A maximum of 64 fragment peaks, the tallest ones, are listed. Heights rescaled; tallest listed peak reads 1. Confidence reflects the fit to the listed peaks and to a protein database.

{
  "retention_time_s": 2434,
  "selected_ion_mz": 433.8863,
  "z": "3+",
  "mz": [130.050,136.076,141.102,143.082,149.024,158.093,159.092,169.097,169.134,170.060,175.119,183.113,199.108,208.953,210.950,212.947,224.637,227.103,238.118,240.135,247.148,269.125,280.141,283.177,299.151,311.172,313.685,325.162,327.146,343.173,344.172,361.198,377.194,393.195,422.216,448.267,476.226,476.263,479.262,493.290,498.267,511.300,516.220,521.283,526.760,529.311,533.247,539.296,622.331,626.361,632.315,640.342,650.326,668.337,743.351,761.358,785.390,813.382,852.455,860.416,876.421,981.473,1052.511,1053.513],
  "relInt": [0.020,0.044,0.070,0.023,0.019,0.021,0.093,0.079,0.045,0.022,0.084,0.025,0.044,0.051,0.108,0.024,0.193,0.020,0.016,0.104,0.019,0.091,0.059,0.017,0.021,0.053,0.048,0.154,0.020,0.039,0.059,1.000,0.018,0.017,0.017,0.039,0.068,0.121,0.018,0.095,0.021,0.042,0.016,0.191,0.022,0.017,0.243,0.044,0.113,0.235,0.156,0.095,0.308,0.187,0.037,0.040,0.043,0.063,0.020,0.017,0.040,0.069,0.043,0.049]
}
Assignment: (cam)-ERPVEVGDWR
ID confidence: likely
Other contenders: nothing close
Matched peaks:
- y1-NH3, 158.093
- imm(W), 159.092
- y1, 175.119
- b2-H2O, 325.162
- b2, 343.173
- y2-NH3, 344.172
- y2, 361.198
- b3-H2O, 422.216
- y3, 476.226
- a4, 511.300
- y4-NH3, 516.220
- b4-H2O, 521.283
- y4, 533.247
- b4, 539.296
- y5, 632.315
- a5, 640.342
- b5-H2O, 650.326
- b5, 668.337
- y6-H2O, 743.351
- y6, 761.358

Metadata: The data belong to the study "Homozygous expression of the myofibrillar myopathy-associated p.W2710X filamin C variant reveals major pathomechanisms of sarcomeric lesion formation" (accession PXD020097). Species: Mus musculus. Proteins were proteolysed with trypsin. The peptides were measured on Q Exactive.